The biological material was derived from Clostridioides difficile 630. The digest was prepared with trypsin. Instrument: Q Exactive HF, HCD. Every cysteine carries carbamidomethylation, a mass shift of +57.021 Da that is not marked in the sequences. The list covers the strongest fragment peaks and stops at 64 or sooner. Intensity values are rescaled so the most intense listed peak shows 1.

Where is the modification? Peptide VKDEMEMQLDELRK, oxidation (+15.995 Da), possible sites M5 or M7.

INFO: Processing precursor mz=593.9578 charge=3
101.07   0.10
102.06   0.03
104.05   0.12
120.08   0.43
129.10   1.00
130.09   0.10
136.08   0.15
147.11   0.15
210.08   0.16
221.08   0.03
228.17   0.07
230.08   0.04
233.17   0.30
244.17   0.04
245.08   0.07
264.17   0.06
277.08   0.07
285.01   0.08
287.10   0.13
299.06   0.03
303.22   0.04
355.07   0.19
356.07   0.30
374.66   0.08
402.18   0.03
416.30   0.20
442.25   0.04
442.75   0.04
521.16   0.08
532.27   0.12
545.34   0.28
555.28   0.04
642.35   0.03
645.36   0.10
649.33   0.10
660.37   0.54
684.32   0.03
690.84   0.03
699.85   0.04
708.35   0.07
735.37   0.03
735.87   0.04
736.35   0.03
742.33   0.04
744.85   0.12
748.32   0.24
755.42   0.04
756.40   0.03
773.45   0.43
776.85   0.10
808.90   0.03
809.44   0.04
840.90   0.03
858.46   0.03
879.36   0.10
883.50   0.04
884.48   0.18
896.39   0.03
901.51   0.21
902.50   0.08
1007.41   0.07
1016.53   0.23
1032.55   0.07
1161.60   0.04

Fits M5, not M7: b6^2 at 374.66, b6 at 748.32 and y8 at 1032.55. The peptide is VKDEM(ox)EMQLDELRK, with the modification on M5.

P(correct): 99%
Interpreted peaks: 147.11 [y1] | 303.22 [y2] | 416.30 [y3] | 545.34 [y4] | 660.37 [y5] | 773.45 [y6] | 901.51 [y7] | 1032.55 [y8] | 1161.60 [y9] | 776.85 [y12^2] | 840.90 [y13^2] | 228.17 [b2] | 748.32 [b6] | 374.66 [b6^2] | 879.36 [b7] | 1007.41 [b8] | 129.10 [y1-H2O] | 130.09 [y1-NH3] | 264.17 [y4-H2O^2] | 642.35 [y5-H2O] | 883.50 [y7-H2O] | 884.48 [y7-NH3] | 442.25 [y7-H2O^2] | 442.75 [y7-NH3^2] | 808.90 [y13-CH4SO^2] | 555.28 [b5-CH4SO] | 684.32 [b6-CH4SO] | 245.08 [int. DE] | 277.08 [int. EM(ox)] | 521.16 [int. DEM(ox)E] | 101.07 [imm Q] | 102.06 [imm E] | 104.05 [imm M]